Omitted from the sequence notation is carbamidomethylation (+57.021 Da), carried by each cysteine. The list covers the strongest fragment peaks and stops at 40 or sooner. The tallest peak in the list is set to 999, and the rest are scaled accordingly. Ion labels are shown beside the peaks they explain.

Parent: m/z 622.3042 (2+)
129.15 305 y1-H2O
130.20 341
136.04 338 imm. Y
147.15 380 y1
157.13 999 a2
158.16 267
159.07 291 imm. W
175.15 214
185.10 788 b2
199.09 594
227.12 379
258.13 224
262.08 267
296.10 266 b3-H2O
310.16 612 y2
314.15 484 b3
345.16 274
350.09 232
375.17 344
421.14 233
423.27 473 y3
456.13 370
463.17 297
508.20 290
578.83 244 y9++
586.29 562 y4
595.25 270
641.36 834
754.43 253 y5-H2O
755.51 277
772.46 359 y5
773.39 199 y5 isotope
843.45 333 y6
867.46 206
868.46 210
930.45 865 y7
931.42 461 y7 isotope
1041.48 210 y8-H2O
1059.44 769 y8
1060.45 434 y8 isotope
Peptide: SPESAWYLYK [secure, 99%]
Explained intensity: 61% | Source protein: Tetratricopeptide TPR_2 (Tery_3239, Q10ZH0) | Taxon: Trichodesmium erythraeum

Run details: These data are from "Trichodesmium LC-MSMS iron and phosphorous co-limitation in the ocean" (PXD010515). Sample origin: Trichodesmium erythraeum IMS101. enzyme=trypsin. Data acquired on Orbitrap Fusion. Fragment m/z values are accurate only to about 0.5.